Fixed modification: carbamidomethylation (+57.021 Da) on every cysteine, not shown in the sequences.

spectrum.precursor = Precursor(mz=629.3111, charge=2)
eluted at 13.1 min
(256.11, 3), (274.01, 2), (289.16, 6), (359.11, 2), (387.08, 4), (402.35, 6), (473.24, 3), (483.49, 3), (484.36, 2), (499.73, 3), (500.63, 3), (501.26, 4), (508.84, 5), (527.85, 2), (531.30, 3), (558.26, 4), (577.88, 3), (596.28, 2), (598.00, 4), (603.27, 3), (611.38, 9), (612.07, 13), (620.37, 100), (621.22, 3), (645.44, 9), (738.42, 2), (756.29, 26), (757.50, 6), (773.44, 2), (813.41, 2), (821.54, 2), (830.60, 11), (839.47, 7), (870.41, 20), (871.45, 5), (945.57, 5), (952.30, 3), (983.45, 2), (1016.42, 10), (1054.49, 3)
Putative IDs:
- QIADGQNEINR, probability 99%
PTMs: none
Formula: C50H84N18O20
Precursor error: -2.6 ppm
Matched intensity: 64%
Backbone bonds with an ion: 7 of 10
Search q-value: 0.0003
Neutral mass: 1256.608 Da
Order not shown by the fragments: Q1-I2, G5-Q6, N10-R11
Ions assigned: y(2) at 289.16, y(3) at 402.35, y(4) at 531.30, y(5) at 645.44, y(7) at 830.60, y(8) at 945.57, y(8)(2+) at 473.24, y(9) at 1016.42, y(9)(2+) at 508.84, y(6)-17 at 756.29, b(6)-17 at 596.28, b(8)-17 at 839.47, prec-18(2+) at 620.37

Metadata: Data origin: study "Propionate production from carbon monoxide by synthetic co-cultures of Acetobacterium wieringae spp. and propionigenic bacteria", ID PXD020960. Species listed for the study: Acetobacterium wieringae and Anaerotignum neopropionicum DSM 3847. Recorded for this sample: strain: Acetobacterium wieringae strain JM + Anaerotignum neopropionicum DSM 3847; material: cell pellet; treatment: carbon monoxide with 20 mM acetate; medium: basal medium with 1 mM formate, 0.1 g/L yeast extract, 20 mM acetate, CO/N2/CO2 (50:30:20) headspace; time: day 4; extract: SDS lysate, in-gel trypsin digest; fraction: gel slice 1. The digestion used trypsin. These are CID spectra acquired on LTQ Orbitrap. Expect fragment mass errors of up to 0.5 m/z.